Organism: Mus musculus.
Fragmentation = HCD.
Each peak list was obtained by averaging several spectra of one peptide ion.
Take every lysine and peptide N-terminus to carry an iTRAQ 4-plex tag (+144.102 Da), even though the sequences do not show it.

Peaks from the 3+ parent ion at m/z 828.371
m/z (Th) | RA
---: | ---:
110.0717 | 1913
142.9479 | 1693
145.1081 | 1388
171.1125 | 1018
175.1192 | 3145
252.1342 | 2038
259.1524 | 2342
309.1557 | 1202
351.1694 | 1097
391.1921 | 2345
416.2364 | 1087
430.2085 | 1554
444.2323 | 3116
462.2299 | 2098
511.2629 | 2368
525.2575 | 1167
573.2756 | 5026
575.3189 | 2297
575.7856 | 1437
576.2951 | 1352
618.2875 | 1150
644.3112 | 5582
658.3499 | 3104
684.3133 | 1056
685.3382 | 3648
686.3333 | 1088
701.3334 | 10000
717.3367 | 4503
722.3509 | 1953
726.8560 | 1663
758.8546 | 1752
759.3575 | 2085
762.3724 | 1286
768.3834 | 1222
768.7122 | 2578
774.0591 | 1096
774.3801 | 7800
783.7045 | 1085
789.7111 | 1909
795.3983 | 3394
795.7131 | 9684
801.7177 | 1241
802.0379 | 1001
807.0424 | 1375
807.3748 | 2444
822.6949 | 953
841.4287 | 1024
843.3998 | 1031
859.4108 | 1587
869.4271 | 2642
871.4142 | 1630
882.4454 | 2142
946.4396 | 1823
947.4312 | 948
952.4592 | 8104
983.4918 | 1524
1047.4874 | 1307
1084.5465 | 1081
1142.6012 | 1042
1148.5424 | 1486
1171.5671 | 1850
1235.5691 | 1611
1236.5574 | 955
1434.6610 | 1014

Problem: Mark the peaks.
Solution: 175.1192 y1 +R, 391.1921 y3 +SE, 462.2299 y4 +A, 575.3189 y5 +L, 722.3509 y6 +M[+15.9949], 859.4108 y7 +H, 430.2085 y7++, 946.4396 y8 +S, 1047.4874 y9 +T, 1148.5424 y10 +T, 1235.5691 y11 +S, 618.2875 y11++, 717.3367 y13++ +PT, 259.1524 b1 +N, 444.2323 b3 +GQ, 573.2756 b4 +E, 644.3112 b5 +A, 701.3334 b6 +G, 869.4271 b8 +PA, 658.3499 y6-CH4SO, 882.4454 y8-CH4SO, 983.4918 y9-CH4SO, 1084.5465 y10-CH4SO, 1171.5671 y11-CH4SO, 685.3382 y13-CH4SO++, 758.8546 y14-H3PO4++, 871.4142 y17-H3PO4++, 684.3133 b6-NH3, 952.4592 b9-H3PO4, 416.2364 a3, 841.4287 a8, 795.7131 precursor-H3PO4+++, 807.0424 precursor-CH4SO+++, 822.6949 precursor-NH3+++, 110.0717 Imm-H, 145.1081 whole tag, 759.3575 y14-H3PO4++ 13C, 807.3748 precursor-CH4SO+++ 13C, 947.4312 y8 13C, 1236.5574 y11 13C

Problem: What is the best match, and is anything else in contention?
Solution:
#1 NGQEAGPAT[+79.9663]PTSTTSHM[+15.9949]LASER [secure]

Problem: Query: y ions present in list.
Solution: y1, y3, y4, y5, y6, y7, y8, y9, y10, y11 and y13.

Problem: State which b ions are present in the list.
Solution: b1, b3, b4, b5, b6 and b8.

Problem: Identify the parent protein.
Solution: Interferon-activable protein 204 (Ifi204, P0DOV2), residues 98 to 119 (shared; other genes: 1).